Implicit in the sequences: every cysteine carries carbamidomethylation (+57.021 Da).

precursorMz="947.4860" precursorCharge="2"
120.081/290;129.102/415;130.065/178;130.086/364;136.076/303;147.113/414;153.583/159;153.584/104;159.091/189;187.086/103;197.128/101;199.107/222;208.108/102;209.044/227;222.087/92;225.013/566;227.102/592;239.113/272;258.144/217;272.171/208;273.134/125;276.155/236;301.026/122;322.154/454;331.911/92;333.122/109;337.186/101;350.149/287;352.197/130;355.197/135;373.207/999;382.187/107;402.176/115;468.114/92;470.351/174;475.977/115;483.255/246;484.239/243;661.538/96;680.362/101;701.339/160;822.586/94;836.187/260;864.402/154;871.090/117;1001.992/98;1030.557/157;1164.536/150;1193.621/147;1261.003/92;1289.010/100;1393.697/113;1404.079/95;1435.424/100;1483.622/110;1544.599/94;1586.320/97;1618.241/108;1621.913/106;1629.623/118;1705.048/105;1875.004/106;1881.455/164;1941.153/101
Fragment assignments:
| m/z | ion |
|---|---|
| 147.113 | y1 |
| 276.155 | y2 |
| 373.207 | y3 |
| 1030.557 | y9 |
| 1193.621 | y10 |
| 350.149 | b2 |
| 701.339 | b5 |
| 864.402 | b6 |
| 1393.697 | b11 |
| 129.102 | y1-H2O |
| 130.086 | y1-NH3 |
| 258.144 | y2-H2O |
| 355.197 | y3-H2O |
| 483.255 | y4-H2O |
| 484.239 | y4-NH3 |
| 322.154 | a2 |
| 352.197 | internal-LTH |
| 402.176 | internal-THY |
| 136.076 | imm Y |
| 159.091 | imm W |
Best hit: WYLTHYVMSLVQPEK
Estimated confidence: 90%
PTMs: none | Chemical formula: C90H132N20O23S | Calculated monoisotopic mass: 1892.9495 Da | Precursor mass error: +4.2 ppm | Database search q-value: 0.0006 | Organism: Kuenenia stuttgartiensis | Measured neutral mass: 1892.957 Da

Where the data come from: The study covers Candidatus Kuenenia stuttgartensis and Candidatus Brocadia sapporoensis. Experimental condition: material: enrichment culture biomass. The enzyme used for digestion was trypsin. Measured on Q Exactive (HCD).